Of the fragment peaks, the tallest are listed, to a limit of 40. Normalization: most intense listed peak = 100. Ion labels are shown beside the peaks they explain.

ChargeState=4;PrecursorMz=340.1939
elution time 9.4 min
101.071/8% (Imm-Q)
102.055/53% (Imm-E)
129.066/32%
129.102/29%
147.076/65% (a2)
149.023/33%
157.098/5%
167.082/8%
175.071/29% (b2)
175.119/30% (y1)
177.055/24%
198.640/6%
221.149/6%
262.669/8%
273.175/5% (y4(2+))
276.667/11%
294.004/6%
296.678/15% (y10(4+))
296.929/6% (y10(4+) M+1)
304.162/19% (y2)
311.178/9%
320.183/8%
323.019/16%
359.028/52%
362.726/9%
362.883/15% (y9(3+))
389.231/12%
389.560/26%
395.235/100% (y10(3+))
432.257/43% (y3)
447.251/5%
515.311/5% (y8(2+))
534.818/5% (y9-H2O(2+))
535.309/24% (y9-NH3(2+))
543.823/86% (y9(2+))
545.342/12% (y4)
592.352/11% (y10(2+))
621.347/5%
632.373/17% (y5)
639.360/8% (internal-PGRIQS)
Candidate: SSPGRIQSLKER
Confidence: near certain
Formula: C56H100N20O19
Monoisotopic mass: 1356.7474 Da
Explained intensity: 64%
Bonds covered: 8 of 11
Residues whose order the peaks leave open: R5-Q7

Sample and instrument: The sample under study is from Homo sapiens. The sample: material: ejaculated spermatozoa. Protease: trypsin. Fragmentation was done with HCD.